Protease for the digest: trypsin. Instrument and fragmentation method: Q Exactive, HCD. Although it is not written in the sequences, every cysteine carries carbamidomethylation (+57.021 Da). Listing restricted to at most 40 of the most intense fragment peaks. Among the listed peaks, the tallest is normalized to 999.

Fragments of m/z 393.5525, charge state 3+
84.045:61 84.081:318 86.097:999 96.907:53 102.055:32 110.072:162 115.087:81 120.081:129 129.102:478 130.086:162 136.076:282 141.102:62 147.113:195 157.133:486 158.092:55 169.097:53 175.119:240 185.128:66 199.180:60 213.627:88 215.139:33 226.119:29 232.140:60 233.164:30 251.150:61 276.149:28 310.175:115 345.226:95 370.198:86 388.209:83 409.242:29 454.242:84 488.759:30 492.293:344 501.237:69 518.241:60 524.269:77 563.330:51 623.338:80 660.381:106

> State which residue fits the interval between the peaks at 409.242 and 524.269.
A difference of 115.027 is observed; it matches aspartate (D), residue mass 115.027.

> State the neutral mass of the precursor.
1177.636 Da, i.e. (m/z − 1.00728) × 3.

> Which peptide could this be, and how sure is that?
ALENKVDVYK
How sure: 0.99
Alternatives: -

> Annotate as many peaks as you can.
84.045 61 imm(E-H2O)
84.081 318 imm(K-NH3)
86.097 999 imm(L/I)
96.907 53 ?
102.055 32 imm(E)
110.072 162 ?
115.087 81 ?
120.081 129 ?
129.102 478 y1-H2O
130.086 162 y1-NH3
136.076 282 imm(Y)
141.102 62 ?
147.113 195 y1
157.133 486 a2
158.092 55 ?
169.097 53 ?
175.119 240 ?
185.128 66 b2
199.180 60 ?
213.627 88 ?
215.139 33 ?
226.119 29 ?
232.140 60 ?
233.164 30 ?
251.150 61 ?
276.149 28 ?
310.175 115 y2
345.226 95 ?
370.198 86 ?
388.209 83 ?
409.242 29 y3
454.242 84 ?
488.759 30 y8-H2O^2
492.293 344 ?
501.237 69 ?
518.241 60 ?
524.269 77 y4
563.330 51 ?
623.338 80 y5
660.381 106 ?

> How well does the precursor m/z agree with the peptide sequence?
Against the calculated m/z of 393.5520, the error is +1.2 ppm.

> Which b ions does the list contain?
b2.

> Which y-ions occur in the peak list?
y1, y2, y3, y4 and y5.